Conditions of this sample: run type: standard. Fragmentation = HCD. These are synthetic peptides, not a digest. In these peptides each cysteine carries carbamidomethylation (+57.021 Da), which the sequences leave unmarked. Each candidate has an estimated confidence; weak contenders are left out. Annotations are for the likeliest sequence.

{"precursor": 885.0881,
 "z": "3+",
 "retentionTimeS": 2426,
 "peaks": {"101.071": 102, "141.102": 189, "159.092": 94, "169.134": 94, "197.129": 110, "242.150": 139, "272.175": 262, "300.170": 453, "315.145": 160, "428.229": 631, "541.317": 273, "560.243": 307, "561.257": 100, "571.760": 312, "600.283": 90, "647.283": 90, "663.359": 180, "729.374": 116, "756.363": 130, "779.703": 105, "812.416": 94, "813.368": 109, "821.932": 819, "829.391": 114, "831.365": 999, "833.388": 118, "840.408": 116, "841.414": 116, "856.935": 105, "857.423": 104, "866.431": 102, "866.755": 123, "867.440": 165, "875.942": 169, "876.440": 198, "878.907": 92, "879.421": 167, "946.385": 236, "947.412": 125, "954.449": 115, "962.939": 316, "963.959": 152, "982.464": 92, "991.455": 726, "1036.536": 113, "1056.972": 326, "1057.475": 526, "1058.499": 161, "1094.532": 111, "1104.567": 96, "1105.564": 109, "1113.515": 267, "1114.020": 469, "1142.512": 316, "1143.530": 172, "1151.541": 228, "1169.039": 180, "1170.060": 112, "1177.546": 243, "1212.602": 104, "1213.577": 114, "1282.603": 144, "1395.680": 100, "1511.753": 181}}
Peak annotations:
  101.071 imm. Q
  159.092 imm. W
  169.134 int(PV-CO)
  197.129 int(PV)
  242.150 int(QL)
  272.175 a2
  300.170 b2
  315.145 int(WQ)
  428.229 b3
  541.317 b4
  560.243 y5
  571.760 y11++
  647.283 y6
  729.374 b6
  831.365 y8
  878.907 y17++
  879.421 precursor-NH3+++
  946.385 y9
  962.939 y19++
  991.455 y20++
  1056.972 y21++
  1057.475 y21++ isotope
  1113.515 y22++
  1114.020 y22++ isotope
  1142.512 y11
  1169.039 y23-NH3++
  1177.546 y23++
  1511.753 b14
Leading candidate: LWQLMGPAGRQDSAPVDPSSPHSYG
Match confidence: strong, 90%
Close rivals: none in contention
Formula: C116H173N33O37S
Monoisotopic mass: 2652.2391 Da
Intensity explained: 61%
Cleavages seen: 11 of 24
Residues whose order the peaks leave open: L1-W2, P7-A8, G9-A14, P15-V16, P18-S19, P21-G25